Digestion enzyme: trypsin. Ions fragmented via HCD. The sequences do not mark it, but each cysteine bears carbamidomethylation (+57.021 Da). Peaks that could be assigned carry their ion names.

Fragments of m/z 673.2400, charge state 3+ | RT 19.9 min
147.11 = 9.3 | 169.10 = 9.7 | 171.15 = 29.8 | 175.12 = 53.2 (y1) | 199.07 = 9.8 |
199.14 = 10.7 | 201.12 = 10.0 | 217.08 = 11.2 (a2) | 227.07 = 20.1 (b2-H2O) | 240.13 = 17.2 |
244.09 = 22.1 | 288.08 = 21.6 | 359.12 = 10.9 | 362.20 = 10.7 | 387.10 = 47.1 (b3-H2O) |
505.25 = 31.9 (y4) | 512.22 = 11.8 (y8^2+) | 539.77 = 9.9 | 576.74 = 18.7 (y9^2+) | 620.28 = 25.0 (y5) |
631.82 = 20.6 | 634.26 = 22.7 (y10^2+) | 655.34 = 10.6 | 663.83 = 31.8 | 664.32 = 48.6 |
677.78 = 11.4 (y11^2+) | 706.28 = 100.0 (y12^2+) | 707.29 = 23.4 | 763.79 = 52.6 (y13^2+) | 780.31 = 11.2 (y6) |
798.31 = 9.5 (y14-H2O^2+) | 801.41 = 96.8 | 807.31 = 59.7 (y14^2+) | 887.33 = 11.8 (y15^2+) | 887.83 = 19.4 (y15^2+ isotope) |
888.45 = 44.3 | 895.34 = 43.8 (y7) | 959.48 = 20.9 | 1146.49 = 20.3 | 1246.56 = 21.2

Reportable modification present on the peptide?
No, there is none to report.

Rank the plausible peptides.
- EDCSDGSDEKDCDCGLR [0.99]

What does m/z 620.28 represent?
What appears at m/z 620.28 is y5, namely the last 5 residues (DCGLR), charge 1+.

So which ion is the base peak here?
The peak at m/z 706.28 belongs to y12^2+, i.e. the last 12 residues (GSDEKDCDCGLR), charge 2+.